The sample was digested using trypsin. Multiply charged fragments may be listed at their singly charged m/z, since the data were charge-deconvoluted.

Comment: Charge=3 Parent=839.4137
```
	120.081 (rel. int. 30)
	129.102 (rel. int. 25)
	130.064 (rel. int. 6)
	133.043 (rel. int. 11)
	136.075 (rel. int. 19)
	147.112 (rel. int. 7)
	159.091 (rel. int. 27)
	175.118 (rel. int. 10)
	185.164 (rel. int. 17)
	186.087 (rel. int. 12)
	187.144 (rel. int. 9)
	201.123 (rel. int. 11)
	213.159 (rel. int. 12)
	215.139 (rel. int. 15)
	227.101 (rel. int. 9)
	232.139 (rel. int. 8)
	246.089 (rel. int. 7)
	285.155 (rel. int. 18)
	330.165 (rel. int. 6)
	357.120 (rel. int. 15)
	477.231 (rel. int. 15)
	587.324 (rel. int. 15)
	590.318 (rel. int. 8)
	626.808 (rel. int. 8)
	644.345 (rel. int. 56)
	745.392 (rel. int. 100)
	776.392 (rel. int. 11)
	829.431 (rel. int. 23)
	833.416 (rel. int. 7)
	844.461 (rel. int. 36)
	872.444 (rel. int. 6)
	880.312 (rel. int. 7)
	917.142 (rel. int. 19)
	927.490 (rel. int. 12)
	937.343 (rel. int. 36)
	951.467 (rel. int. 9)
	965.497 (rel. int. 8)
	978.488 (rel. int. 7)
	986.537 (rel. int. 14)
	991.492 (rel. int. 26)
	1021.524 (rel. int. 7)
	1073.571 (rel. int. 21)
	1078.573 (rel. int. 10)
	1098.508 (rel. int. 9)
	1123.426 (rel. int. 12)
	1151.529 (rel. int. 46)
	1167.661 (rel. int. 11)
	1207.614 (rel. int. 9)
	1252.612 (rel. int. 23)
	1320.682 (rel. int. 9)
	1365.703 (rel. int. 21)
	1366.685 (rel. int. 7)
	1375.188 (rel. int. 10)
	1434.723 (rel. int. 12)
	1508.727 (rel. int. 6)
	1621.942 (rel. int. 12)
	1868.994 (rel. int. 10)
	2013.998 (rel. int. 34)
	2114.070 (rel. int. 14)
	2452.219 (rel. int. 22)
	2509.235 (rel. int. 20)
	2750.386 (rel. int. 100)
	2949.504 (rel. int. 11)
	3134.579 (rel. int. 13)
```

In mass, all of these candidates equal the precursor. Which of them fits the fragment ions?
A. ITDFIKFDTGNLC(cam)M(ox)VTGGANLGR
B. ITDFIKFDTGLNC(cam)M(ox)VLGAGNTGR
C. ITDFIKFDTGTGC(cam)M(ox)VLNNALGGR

Answer: A
The matched b and y ions number 15 for A, 11 for B and 8 for C.

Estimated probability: 99%
Marked peaks: y1 +R = 175.118 | y2 +G = 232.139 | y6 = 587.324 | y7 +G = 644.345 | y8 +T = 745.392 | y9 +V = 844.461 | y10 +M(ox) = 991.492 | y11 +C(cam) = 1151.529 | b2 +IT = 215.139 | b3 +D = 330.165 | b4 +F = 477.231 | b5 +I = 590.318 | b11 = 1252.612 | b11++ = 626.808 | b12 +L = 1365.703 | a2 = 187.144 | prec-H2O+++ = 833.416 | GGA internal = 186.087 | GNL internal = 285.155 | F immonium = 120.081 | C(cam) immonium = 133.043